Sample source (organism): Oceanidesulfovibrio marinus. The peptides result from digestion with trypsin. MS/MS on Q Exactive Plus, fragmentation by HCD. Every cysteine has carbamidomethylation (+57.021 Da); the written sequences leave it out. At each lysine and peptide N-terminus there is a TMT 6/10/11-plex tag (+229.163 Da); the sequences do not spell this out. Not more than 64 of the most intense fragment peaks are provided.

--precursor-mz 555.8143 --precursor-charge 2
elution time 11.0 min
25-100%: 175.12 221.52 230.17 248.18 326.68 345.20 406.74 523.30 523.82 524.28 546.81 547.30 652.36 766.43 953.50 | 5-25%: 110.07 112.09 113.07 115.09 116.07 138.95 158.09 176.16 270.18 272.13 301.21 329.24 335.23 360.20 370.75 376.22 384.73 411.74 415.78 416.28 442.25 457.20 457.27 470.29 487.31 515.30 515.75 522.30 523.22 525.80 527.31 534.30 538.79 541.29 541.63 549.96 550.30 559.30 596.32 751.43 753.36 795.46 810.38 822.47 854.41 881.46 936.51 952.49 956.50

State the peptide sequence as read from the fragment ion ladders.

With m/z 555.8143 and charge 2+, the precursor has a neutral mass of 1109.614 Da.

In the y series, reading runs from the C-terminus and begins at water plus a proton (19.018):
y1 175.12: +156.10 = R
y3 360.20: +185.08 = a gap that fits A + N, or G + Q (order open)
y5 596.32: +236.12 = a gap that fits H + V (order open)
y7 766.43: +170.11 = a gap that fits A + V, or G + L/I (order open)
Last y ion to whole peptide (MH+): 344.19 = a gap consistent with D, after taking off the terminal +229.16

The b ladder begins at 1.007 (a proton) and is read from the N-terminus:
b1 345.20: +344.19 = a gap consistent with D, after taking off the terminal +229.16
b3 515.30: +170.10 = a gap that fits A + V, or G + L/I (order open)
b4 652.36: +137.06 = H
b5 751.43: +99.07 = V
b6 822.47: +71.04 = A
b7 936.51: +114.04 = N
(MH+ - H2O) less the final b ion: 156.10 = R

From these steps alone: [344.19][170.10]HVANR.

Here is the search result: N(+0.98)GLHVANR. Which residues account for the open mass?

- (+229.16)-N(+0.98): calculated 344.190, observed 344.19
- GL: calculated 170.106, observed 170.10
Peptide mass: 1109.614 Da (calculated).

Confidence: near certain, 98%
Explained peaks:
imm. H	110.07
imm. R-NH3	112.09
y1-NH3	158.09
y1	175.12
whole tag	230.17
y2-NH3	272.13
b4²⁺	326.68
b1	345.20
y3	360.20
b5²⁺	376.22
b6²⁺	411.74
a3	487.31
b3	515.30
p-H2O²⁺	546.81
p-NH3²⁺	547.30
y5	596.32
b4	652.36
b5	751.43
y7	766.43
b6	822.47
b7	936.51